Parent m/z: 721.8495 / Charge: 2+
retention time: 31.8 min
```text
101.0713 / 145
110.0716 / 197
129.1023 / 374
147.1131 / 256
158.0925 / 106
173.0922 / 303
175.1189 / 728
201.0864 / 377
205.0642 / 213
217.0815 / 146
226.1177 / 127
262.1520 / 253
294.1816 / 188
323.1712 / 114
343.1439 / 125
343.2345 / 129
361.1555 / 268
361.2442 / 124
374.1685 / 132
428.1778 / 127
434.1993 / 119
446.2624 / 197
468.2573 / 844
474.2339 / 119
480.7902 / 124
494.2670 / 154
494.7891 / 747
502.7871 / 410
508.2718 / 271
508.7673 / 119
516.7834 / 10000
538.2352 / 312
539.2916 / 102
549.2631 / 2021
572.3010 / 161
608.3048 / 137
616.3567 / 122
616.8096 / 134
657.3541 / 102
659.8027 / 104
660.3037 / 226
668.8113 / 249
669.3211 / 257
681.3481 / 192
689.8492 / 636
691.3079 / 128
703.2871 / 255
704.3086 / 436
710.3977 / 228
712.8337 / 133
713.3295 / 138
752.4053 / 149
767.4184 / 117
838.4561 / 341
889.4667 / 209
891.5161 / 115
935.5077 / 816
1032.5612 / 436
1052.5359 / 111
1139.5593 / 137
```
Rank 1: GM[+15.9949]VSYHAHNSPVK, probability 90%
Modified residues: oxidation on M2; Molecular formula: C62H95N19O19S; Theoretical neutral mass: 1441.6772 Da; Precursor error: +5.0 ppm; Matched intensity: 10%; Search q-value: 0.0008; Source protein: Rho guanine nucleotide exchange factor 10 (ARHGEF10, O15013); Position in protein: 1201-1213; Protein's organism: Homo sapiens; Measured neutral mass: 1441.684 Da; Order taken from the database: G1-M2, A7-S10, P11-V12
Peak identities:
y1 147.1131
y3 343.2345
y7 752.4053
y8 889.4667
y9 1052.5359
y10 1139.5593
b2 205.0642
y1-H2O 129.1023
parent-CH4SO++ 689.8492
parent-NH3++ 713.3295
imm H 110.0716

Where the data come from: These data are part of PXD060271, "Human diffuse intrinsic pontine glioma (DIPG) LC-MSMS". The sample is from Homo sapiens. Conditions of this sample: material: cells; extract: anti-Flag immunoprecipitation. Digest: trypsin. Data were collected with HCD fragmentation on Q Exactive HF.